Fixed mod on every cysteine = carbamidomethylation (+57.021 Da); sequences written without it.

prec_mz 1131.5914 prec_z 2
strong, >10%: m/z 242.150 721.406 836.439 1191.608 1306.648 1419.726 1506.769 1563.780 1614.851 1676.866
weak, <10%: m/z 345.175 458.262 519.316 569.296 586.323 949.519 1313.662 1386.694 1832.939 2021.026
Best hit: LQSTGVLGSIDNQIDTTTGTLK
Match confidence: 0.70
Could also be: LQSTGVLGSLDNQIDTTTGTLK, probability 0.30
Precursor neutral mass: 2261.168 Da
Assignments under the best match:
1563.78: y15
1676.87: y16
1306.65: y12
242.15: b2
1506.77: y14
836.44: y8
1191.61: y11
1419.73: y13
721.41: y7
345.18: STGV internal
1832.94: y18
569.30: b6-NH3
949.52: y9
1313.66: b13
586.32: b6
519.32: y5
2021.03: y20

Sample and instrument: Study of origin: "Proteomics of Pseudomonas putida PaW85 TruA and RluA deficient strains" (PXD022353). The sample material stems from Pseudomonas putida KT2440. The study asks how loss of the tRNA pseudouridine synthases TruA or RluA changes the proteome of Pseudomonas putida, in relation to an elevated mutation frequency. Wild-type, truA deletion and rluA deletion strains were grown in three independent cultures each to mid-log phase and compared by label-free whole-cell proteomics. The sample: strain: PaW85 (KT2440 isogenic); material: whole cells; genotype: rluA deletion; medium: M9 glucose + casamino acids; time: mid-log phase. Proteins were digested with trypsin. The instrument was LTQ Orbitrap XL.